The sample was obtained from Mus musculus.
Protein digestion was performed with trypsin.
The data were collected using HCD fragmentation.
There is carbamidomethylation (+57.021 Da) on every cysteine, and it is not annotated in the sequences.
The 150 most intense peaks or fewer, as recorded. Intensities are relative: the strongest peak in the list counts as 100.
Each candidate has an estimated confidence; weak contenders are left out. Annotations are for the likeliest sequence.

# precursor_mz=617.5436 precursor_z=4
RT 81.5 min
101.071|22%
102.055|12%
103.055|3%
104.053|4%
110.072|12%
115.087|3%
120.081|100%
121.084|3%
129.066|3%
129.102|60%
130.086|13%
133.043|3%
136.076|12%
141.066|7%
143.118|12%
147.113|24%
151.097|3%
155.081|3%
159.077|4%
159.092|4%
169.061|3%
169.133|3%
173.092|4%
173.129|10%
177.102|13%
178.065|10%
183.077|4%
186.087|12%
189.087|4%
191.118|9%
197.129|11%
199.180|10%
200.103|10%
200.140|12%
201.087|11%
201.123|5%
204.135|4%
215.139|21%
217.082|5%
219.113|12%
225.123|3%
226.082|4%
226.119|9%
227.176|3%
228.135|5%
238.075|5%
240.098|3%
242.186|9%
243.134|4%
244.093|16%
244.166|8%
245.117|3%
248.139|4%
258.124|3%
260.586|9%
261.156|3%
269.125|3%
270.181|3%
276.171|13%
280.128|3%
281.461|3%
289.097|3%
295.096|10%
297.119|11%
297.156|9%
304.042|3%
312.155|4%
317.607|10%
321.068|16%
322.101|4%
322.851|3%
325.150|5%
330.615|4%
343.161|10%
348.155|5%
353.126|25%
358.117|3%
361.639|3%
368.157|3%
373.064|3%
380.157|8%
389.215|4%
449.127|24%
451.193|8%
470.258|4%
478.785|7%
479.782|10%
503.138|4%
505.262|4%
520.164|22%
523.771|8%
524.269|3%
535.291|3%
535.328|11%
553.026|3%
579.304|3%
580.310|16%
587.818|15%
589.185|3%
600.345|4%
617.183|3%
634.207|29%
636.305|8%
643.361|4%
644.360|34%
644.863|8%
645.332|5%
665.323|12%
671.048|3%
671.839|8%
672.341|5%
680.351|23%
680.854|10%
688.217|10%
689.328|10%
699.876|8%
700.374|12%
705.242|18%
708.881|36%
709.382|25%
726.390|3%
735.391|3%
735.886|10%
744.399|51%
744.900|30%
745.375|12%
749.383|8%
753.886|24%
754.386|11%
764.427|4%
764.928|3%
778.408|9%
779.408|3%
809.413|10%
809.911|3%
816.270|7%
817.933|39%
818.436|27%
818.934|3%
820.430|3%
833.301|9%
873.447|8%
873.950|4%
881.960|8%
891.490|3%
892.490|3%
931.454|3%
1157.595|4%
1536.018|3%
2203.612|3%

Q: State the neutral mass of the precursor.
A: With 1.00728 as the proton mass, (m/z − 1.00728) × 4 = 2466.145 Da.

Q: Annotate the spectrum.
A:
147.113: y1 +K
261.156: y2 +N
479.782: y8++
587.818: y10++ +SE
644.360: y11++ +I
708.881: y12++ +E
744.399: y13++ +A
817.933: y14++ +F
881.960: y15++ +Q
321.068: b2 +CC
449.127: b3 +Q
520.164: b4 +A
634.207: b5 +N
705.242: b6 +A
833.301: b7 +Q
129.102: y1-H2O
130.086: y1-NH3
535.291: y9-H2O++
1157.595: y10-NH3
579.304: y10-NH3++
699.876: y12-H2O++
700.374: y12-NH3++
735.391: y13-H2O++
735.886: y13-NH3++
809.413: y14-NH3++
873.447: y15-NH3++
503.138: b4-NH3
688.217: b6-NH3
816.270: b7-NH3
133.043: a1
173.092: internal-AE-CO
173.129: internal-IS-CO
183.077: internal-AE-H2O
186.087: internal-AN
189.087: internal-SE-CO
191.118: internal-FA-CO
200.103: internal-QA
200.140: internal-NL-CO
201.087: internal-AE
201.123: internal-IS
215.139: internal-EI-CO
217.082: internal-SE
219.113: internal-FA
225.123: internal-EI-H2O
226.082: internal-EN-H2O
228.135: internal-NL
243.134: internal-EI
244.093: internal-EN
289.097: internal-CQ
348.155: internal-FAE
101.071: immonium Q
102.055: immonium E
120.081: immonium F
121.084: immonium F 13C
644.863: y11++ 13C
709.382: y12++ 13C
744.900: y13++ 13C
809.911: y14-NH3++ 13C
818.436: y14++ 13C
818.934: y14++ 13C2
873.950: y15-NH3++ 13C

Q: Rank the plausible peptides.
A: CCQANAQFAEISENLRARSNK
How sure: 99%

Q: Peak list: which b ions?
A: b2, b3, b4, b5, b6 and b7.

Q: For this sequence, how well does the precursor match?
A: By calculation the m/z is 617.5446, which means an error of -1.6 ppm.